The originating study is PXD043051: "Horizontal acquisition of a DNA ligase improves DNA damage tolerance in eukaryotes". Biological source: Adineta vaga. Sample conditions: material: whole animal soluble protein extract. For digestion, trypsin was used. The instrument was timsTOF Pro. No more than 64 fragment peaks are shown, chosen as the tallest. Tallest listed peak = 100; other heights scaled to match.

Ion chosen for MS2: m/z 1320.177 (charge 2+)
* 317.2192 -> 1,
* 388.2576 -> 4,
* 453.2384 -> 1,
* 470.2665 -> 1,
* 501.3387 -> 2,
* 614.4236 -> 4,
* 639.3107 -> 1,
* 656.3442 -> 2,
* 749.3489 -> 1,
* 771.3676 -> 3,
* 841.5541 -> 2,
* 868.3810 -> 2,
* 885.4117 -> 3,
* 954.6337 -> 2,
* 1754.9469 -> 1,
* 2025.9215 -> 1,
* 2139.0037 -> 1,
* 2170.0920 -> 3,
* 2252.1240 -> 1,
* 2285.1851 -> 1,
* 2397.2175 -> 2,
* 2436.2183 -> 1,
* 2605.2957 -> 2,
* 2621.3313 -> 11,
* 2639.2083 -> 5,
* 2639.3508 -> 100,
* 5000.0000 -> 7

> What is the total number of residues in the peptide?
23 amino acid residues.

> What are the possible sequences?
QLDIWDNPNC[Carbamidomethyl]TNDVLNILIALGK
Reliability: near certain, 99%

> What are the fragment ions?
m/z 317.2192: y3
m/z 388.2576: y4
m/z 453.2384: b4-17
m/z 470.2665: b4
m/z 501.3387: y5
m/z 614.4236: y6
m/z 639.3107: b5-17
m/z 656.3442: b5
m/z 771.3676: b6
m/z 841.5541: y8
m/z 868.3810: b7-17
m/z 885.4117: b7
m/z 954.6337: y9
m/z 1754.9469: y16
m/z 2025.9215: b17
m/z 2139.0037: b18
m/z 2170.0920: y19
m/z 2252.1240: b19
m/z 2436.2183: b21
m/z 2639.3508: prec

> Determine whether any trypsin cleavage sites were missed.
Zero missed sites.

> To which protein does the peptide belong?
Fungal lipase-type domain-containing protein (XAT740_LOCUS723, A0A813PNT2, Adineta ricciae), residues 656 to 678 (shared; other genes: 3).

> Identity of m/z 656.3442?
The ion b5 accounts for m/z 656.3442: the first 5 residues (QLDIW), charge 1+.

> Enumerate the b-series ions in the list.
b4, b5, b6, b7, b17, b18, b19 and b21.